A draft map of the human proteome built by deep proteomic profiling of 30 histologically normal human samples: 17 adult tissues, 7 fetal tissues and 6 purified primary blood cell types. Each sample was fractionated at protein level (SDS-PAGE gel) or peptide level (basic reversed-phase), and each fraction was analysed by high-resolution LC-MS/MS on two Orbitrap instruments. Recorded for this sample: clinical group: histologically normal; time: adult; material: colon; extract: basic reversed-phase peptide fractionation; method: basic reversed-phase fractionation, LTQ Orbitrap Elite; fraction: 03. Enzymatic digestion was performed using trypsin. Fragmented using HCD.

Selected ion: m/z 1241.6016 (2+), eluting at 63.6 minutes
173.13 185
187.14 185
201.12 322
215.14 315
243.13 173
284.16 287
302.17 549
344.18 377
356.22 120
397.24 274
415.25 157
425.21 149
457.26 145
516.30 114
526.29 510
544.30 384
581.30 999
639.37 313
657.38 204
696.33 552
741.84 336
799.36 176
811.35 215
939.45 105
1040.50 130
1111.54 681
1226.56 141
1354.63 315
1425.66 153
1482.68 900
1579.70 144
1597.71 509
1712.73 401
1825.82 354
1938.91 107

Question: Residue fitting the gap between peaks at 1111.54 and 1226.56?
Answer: The residue matching the gap of 115.02 is aspartate (D), residue mass 115.03.

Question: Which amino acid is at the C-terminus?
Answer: Arginine, i.e. R.

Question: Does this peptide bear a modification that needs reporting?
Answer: Affirmative: deamidation on N9.

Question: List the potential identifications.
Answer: TVTLELLDN(deam)GAGADATKDDGVYSR (very high)

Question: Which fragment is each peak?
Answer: 173.13 is a2; 187.14 is int TL-28; 201.12 is b2; 215.14 is int TL; 243.13 is int LE; 284.16 is b3-18; 302.17 is b3; 344.18 is int TLE; 356.22 is int LEL; 397.24 is b4-18; 415.25 is b4; 425.21 is y3; 457.26 is int TLEL; 516.30 is a5; 526.29 is b5-18; 544.30 is b5; 581.30 is y5; 639.37 is b6-18; 657.38 is b6; 696.33 is y6; 741.84 is y15^2; 799.36 is y16^2; 811.35 is y7; 939.45 is y8; 1040.50 is y9; 1111.54 is y10; 1226.56 is y11; 1354.63 is y13; 1425.66 is y14; 1482.68 is y15; 1579.70 is y16-18; 1597.71 is y16; 1712.73 is y17; 1825.82 is y18; 1938.91 is y19